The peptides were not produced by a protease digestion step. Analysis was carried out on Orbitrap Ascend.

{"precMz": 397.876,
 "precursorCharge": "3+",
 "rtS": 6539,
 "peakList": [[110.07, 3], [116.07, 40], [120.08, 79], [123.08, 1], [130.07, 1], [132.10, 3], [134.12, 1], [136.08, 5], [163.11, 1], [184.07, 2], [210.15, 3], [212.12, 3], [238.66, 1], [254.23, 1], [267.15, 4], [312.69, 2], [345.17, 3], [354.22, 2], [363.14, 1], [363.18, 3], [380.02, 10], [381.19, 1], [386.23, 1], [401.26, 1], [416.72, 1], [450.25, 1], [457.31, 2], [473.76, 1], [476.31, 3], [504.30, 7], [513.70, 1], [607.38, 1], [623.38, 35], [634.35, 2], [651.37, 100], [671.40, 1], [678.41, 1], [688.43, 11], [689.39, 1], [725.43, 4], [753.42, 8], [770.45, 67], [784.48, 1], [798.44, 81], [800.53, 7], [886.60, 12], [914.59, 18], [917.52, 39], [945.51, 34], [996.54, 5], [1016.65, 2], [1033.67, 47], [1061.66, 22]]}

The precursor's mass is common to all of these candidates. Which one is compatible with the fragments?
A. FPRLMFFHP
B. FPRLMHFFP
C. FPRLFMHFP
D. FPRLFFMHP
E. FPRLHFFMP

Choose E, FPRLHFFMP. The b and y ions that match come to 1 for A, 1 for B, 1 for C, 1 for D and 4 for E.

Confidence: highly likely
Fragment assignments:
| m/z | ion |
|---|---|
| 651.37 | b5 |
| 798.44 | b6 |
| 120.08 | Imm-F |
| 770.45 | a6 |
| 116.07 | y1 |
| 917.52 | a7 |
| 623.38 | a5 |
| 945.51 | b7 |
| 504.30 | int. PRLH |
| 110.07 | Imm-H |
| 634.35 | b5-NH3 |